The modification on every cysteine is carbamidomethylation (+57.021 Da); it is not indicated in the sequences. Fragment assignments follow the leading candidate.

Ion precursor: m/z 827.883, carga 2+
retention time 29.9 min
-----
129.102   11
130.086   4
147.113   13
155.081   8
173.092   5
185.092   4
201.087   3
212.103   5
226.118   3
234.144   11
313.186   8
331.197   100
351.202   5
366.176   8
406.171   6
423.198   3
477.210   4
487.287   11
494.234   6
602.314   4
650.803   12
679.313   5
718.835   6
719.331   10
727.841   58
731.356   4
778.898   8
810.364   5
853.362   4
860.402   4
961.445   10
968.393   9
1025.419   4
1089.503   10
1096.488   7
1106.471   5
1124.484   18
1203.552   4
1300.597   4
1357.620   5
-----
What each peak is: y1 at 147.11 | y2 at 234.14 | y3 at 331.20 | y5 at 487.29 | y6 at 602.31 | y7 at 731.36 | y8 at 860.40 | y9 at 961.45 | y11 at 1089.50 | y12 at 1203.55 | y13 at 1300.60 | y13++ at 650.80 | y14 at 1357.62 | y14++ at 679.31 | y15++ at 727.84 | b2 at 201.09 | y1-H2O at 129.10 | y1-NH3 at 130.09 | y3-H2O at 313.19 | y15-H2O++ at 718.84 | y15-NH3++ at 719.33 | a2 at 173.09 | internal-PG at 155.08 | internal-PS at 185.09 | internal-PN at 212.10 | internal-APG at 226.12 | internal-PGPN at 366.18 | internal-PGPNG at 423.20 | internal-PGPNGA at 494.23
Candidate peptides:
1. EAPGPNGATEEDGVPSK: 0.99
Modified residues: none | Calculated monoisotopic mass: 1653.7482 Da | Explained intensity: 82% | Bond coverage: 13 of 16 | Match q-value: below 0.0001 | Source protein: Choline-phosphate cytidylyltransferase A (PCYT1A, P49585) | Taxon: Homo sapiens | Neutral mass: 1653.751 Da

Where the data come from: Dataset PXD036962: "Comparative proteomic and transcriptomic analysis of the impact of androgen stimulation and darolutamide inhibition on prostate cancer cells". Biological source: Homo sapiens. Sample conditions: strain: VCaP; material: prostate cancer cell line. Proteolytic enzyme: trypsin. Fragmentation: HCD; instrument: Q Exactive Plus.